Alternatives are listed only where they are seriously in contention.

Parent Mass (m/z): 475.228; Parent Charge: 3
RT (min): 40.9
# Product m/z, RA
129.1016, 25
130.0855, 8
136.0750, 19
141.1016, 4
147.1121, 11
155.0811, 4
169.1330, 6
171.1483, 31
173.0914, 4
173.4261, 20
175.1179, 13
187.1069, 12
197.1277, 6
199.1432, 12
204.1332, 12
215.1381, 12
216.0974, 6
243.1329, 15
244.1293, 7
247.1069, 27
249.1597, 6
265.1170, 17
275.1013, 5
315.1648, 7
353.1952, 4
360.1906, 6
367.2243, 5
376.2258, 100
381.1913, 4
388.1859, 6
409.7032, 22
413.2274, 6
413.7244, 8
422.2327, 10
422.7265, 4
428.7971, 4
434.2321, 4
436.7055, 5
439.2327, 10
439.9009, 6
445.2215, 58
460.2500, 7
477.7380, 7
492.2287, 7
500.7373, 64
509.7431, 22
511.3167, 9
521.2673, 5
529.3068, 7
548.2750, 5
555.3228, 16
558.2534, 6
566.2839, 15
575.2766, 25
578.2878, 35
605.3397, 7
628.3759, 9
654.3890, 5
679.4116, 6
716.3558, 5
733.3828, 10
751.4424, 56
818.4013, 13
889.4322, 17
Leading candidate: EYIEAGK(+58.01)DQQGK
How sure: moderate, 75%
Ion assignments: 129.10 = y(1)-H2O+, 130.09 = y(1)-NH3+, 136.08 = imm Y, 147.11 = y(1)+, 187.11 = y(2)-NH3+, 204.13 = y(2)+, 265.12 = a(2)+, 275.10 = b(2)-H2O+, 315.16 = y(3)-NH3+, 381.19 = y(6)++, 388.19 = b(3)-H2O+, 409.70 = y(7)++, 436.71 = y(8)-NH3++, 445.22 = y(8)++, 460.25 = y(4)+, 500.74 = y(9)-H2O++, 509.74 = y(9)++, 558.25 = y(5)-NH3+, 566.28 = y(10)++, 575.28 = y(5)+, 818.40 = y(7)+, 889.43 = y(8)+

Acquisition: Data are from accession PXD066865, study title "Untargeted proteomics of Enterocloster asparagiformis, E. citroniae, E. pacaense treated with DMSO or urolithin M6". Sample details: material: cell lysate; treatment: vehicle (DMSO); time: 4 h. Proteins were proteolysed with trypsin. Data acquired on Orbitrap Fusion.